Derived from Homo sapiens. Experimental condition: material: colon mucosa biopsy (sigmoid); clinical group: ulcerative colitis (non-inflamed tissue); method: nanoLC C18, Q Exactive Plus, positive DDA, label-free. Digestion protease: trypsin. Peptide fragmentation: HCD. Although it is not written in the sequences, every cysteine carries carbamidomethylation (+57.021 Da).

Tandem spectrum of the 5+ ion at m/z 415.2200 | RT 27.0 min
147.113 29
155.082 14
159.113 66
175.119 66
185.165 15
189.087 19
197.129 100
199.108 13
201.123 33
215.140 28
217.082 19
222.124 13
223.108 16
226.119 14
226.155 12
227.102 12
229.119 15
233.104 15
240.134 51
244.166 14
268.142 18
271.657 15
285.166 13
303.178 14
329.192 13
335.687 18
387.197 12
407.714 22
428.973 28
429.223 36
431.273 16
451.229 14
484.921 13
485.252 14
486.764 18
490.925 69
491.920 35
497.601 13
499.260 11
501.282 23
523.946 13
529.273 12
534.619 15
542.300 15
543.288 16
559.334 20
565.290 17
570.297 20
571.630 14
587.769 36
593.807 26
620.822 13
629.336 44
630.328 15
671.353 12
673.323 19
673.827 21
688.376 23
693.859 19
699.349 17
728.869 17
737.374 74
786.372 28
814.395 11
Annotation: 147.113: y1, 431.273: y3, 559.334: y4, 688.376: y5, 629.336: y10^2+, 693.859: y11^2+, 737.374: y12^2+, 491.920: y12^3+, 534.619: y13^3+, 542.300: y4-NH3, 271.657: y4-NH3^2+, 671.353: y5-NH3, 335.687: y5-H2O^2+, 786.372: y6-NH3, 620.822: y10-NH3^2+, 728.869: y12-NH3^2+, 215.140: a2, 499.260: internal VRQD
Hits:
1. ELVEKSEAVRQDEQQRK, almost certain
PTMs: none
Molecular formula: C85H146N28O32
Matched intensity: 29%
Neutral mass: 2071.064 Da